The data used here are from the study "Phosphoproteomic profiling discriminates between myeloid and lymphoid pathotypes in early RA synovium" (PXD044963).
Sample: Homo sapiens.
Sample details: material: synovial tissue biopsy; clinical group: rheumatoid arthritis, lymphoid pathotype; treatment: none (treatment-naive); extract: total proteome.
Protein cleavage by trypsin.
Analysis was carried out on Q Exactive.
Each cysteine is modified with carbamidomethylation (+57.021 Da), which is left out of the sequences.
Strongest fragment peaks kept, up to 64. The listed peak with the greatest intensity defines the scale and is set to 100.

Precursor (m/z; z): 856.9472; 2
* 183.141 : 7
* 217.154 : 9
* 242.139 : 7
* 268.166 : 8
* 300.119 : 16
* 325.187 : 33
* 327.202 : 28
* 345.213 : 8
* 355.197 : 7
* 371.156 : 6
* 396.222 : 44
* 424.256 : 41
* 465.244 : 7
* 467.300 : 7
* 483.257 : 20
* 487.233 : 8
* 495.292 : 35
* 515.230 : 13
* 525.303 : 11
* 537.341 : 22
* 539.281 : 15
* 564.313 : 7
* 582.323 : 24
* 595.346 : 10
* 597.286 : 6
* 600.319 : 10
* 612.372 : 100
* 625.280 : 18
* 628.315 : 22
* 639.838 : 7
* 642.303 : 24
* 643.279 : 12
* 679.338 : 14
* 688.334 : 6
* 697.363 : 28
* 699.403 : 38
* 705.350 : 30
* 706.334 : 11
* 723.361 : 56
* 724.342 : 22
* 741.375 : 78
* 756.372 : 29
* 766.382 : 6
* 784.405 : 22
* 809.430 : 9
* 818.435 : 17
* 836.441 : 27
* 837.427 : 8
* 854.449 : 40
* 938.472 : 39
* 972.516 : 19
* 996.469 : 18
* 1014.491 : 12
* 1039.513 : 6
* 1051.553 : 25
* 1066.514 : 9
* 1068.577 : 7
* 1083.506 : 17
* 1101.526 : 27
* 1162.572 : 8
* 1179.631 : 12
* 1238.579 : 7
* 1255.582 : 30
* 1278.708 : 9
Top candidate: DTTPLNVLCSPGIQVV
P(correct): 0.99
PTMs: only the fixed ones
Elemental formula: C74H125N19O25S
Theoretical neutral mass: 1711.8815 Da
Precursor mass error: -0.9 ppm
Intensity explained: 58%
Protein: Collagen alpha-1(VI) chain (COL6A1, P12109)
Organism: Homo sapiens
Observed mass: 1711.880 Da
Termini: one end was not made by the enzyme
Order not shown by the fragments: D1-N6, L8-C9, P11-I13
Marked peaks: 217.154 -> y2, 268.166 -> int PGI, 300.119 -> b3-H2O, 325.187 -> int PLN, 327.202 -> y3-H2O, 345.213 -> y3, 355.197 -> int SPGI, 396.222 -> int PGIQ, 424.256 -> int PLNV, 487.233 -> int NVLC, 495.292 -> int PGIQV, 537.341 -> int PLNVL, 595.346 -> y6-NH3, 612.372 -> y6, 625.280 -> b6-NH3, 642.303 -> b6, 699.403 -> y7, 723.361 -> b7-H2O, 724.342 -> b7-NH3, 741.375 -> b7, 836.441 -> b8-H2O, 837.427 -> b8-NH3, 972.516 -> y9, 996.469 -> b9-H2O, 1014.491 -> b9, 1083.506 -> b10-H2O, 1101.526 -> b10, 1238.579 -> b12-NH3